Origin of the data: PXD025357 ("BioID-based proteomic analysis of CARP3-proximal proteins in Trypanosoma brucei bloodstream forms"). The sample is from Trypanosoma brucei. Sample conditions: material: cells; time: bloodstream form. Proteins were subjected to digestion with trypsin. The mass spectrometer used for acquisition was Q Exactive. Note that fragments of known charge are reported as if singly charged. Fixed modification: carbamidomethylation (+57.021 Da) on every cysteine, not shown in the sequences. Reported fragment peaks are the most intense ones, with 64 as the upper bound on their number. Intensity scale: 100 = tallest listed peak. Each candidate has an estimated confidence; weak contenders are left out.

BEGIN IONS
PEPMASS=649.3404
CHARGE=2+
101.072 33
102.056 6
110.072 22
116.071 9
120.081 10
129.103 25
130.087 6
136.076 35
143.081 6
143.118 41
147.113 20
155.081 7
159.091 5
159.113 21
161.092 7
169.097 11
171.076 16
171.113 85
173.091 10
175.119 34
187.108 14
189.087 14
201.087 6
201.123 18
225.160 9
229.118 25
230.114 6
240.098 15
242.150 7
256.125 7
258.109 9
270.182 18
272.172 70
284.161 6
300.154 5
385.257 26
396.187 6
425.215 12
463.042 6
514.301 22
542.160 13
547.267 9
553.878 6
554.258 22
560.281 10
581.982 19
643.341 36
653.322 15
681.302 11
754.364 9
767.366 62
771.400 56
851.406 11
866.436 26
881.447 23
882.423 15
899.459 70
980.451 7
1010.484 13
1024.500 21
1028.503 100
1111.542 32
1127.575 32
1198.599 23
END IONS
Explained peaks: Q immonium at 101.072 | E immonium at 102.056 | a2 at 143.118 | b2 at 171.113 | y1 at 175.119 | int. VE-CO at 201.123 | int. VE at 229.118 | int. EQ-CO at 230.114 | int. EQ-H2O at 240.098 | int. EQ at 258.109 | b3 at 270.182 | y2 at 272.172 | int. AVE at 300.154 | y3 at 385.257 | y4 at 514.301 | y5 at 643.341 | y6 at 771.400 | y7-H2O at 881.447 | y7 at 899.459 | y8-H2O at 1010.484 | y8 at 1028.503 | y9 at 1127.575 | y10 at 1198.599
Matches:
#1 VAVEQQEELPR	99%
PTMs: none
Chemical formula: C55H92N16O20
Matched intensity: 57%
Bonds covered: 10 of 10
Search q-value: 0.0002
Species: Trypanosoma brucei
Neutral mass: 1296.666 Da